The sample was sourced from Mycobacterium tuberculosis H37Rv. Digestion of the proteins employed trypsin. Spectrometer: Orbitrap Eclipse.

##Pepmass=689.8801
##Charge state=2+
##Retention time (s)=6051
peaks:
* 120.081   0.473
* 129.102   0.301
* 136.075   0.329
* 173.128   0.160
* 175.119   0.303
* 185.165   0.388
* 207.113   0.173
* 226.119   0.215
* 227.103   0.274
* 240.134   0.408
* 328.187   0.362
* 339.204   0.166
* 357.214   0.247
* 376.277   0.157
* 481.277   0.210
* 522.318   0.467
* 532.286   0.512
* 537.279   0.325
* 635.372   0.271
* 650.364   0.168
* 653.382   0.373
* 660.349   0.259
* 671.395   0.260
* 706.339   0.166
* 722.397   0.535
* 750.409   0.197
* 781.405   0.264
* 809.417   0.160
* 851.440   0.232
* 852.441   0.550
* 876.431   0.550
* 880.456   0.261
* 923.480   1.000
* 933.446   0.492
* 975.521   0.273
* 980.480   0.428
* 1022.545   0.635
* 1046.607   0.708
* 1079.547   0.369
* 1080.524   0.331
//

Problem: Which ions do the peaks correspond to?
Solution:
175.12 → y1
537.28 → y5
650.36 → y6
781.41 → y7
852.44 → y8
923.48 → y9
1022.55 → y10
357.21 → b4
240.13 → b3-18
339.20 → b4-18
136.08 → Y immonium

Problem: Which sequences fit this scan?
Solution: VSAVVAAMLGAYAR - 0.99
Another precursor seems to contribute: LVDVPELGYFGTDQPYPR (3+, m/z 689.35): b3 328.19, y4 532.29, y5 660.35, y8 933.45